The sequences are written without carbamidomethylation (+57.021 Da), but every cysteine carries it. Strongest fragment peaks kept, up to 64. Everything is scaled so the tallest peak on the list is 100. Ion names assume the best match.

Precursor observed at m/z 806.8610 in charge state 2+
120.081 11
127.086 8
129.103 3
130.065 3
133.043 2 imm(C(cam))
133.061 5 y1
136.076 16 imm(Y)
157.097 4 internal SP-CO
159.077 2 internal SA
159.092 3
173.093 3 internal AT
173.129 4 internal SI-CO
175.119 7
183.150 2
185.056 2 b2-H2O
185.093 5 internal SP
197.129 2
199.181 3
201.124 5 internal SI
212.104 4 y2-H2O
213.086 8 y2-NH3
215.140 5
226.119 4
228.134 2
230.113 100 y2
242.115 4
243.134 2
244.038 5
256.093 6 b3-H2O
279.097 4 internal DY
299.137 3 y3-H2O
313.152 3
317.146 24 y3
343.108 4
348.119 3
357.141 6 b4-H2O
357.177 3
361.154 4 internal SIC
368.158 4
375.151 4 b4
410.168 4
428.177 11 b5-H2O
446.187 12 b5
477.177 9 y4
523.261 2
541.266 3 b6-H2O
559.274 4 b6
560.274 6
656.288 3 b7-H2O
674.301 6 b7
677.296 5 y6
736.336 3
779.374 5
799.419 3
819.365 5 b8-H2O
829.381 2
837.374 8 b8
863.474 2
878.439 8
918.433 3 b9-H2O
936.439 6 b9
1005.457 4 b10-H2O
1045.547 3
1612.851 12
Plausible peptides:
1. DSATALDYVSICSPN | 99%
Elemental formula: C67H105N17O27S; Mass error: -0.7 ppm; Intensity explained: 69%; Bond coverage: 10 of 14; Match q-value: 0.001; Specificity: one end was not made by the enzyme; Order taken from the database: D1-T4, S10-I11

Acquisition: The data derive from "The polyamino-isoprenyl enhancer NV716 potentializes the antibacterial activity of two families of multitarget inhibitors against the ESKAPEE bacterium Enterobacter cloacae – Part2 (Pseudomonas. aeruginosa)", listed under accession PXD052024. The sample material stems from Pseudomonas aeruginosa BWHPSA046. The sample: strain: PAO1; material: total cell lysate; extract: streptavidin enrichment of desthiobiotin-clicked proteins. Protein cleavage by trypsin. Spectrometer: Q Exactive Plus. Where isotope peaks gave a fragment's charge, it was converted to its singly charged m/z.